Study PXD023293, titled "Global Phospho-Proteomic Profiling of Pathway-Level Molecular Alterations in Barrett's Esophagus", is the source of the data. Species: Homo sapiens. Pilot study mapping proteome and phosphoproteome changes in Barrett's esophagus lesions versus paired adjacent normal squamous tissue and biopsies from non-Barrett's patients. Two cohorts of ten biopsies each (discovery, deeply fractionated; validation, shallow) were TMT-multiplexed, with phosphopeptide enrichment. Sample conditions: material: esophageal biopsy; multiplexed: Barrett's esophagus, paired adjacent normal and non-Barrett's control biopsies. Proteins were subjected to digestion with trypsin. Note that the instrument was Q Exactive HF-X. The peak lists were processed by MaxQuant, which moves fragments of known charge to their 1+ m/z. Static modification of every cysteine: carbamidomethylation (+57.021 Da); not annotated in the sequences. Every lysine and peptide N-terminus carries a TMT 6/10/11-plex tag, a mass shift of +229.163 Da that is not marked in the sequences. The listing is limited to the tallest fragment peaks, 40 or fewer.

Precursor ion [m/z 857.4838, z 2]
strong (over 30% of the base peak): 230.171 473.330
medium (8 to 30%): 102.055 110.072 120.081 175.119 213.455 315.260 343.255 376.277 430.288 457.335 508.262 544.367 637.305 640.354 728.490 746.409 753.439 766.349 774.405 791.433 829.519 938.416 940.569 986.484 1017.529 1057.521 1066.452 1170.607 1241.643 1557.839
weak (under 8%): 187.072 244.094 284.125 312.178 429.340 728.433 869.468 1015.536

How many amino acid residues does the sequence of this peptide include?
It contains 12 residues.

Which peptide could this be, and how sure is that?
LSPSCPDALAPK, 99%

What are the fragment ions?
187.072	DA internal
230.171	intact tag
284.125	PDA internal
315.260	a1
343.255	b1
376.277	y1
430.288	b2
473.330	y2
544.367	y3
728.490	y5
746.409	a5
774.405	b5
940.569	y7
986.484	b7
1057.521	b8
1170.607	b9
1241.643	b10

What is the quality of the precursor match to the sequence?
The theoretical value, m/z 857.4841, yields a relative error of -0.4 ppm.

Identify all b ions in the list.
b1, b2, b5, b7, b8, b9 and b10.